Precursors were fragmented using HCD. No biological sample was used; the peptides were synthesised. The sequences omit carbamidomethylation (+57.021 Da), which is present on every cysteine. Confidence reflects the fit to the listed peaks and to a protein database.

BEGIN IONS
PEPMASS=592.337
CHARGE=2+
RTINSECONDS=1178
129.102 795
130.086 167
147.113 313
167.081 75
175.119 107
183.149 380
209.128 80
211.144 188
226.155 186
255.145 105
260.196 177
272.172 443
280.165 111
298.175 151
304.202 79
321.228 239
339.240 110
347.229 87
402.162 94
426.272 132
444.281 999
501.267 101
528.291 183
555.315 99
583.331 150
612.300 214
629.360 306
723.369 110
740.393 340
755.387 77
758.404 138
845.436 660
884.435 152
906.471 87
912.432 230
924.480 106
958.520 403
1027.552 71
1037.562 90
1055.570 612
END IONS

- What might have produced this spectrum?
  KPLSEGQPSLK, secure, 99%

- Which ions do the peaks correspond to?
  444.281 is y4, 129.102 is y1-H2O, 845.436 is y8, 1055.570 is y10, 958.520 is y9, 183.149 is int. PL-CO, 740.393 is b7, 147.113 is y1, 629.360 is y6, 321.228 is b3-H2O, 612.300 is int. PLSEGQ, 211.144 is int. PL, 226.155 is b2, 528.291 is y10^2, 260.196 is y2, 130.086 is y1-NH3, 298.175 is int. PLS, 583.331 is precursor-H2O^2, 758.404 is y7, 426.272 is b4, 280.165 is int. PLS-H2O, 339.240 is b3, 723.369 is b7-NH3, 924.480 is b9, 555.315 is b5, 402.162 is int. SEGQ, 1037.562 is b10, 347.229 is y3, 906.471 is b9-H2O, 209.128 is b2-NH3

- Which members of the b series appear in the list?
  b2, b3, b4, b5, b7, b9 and b10.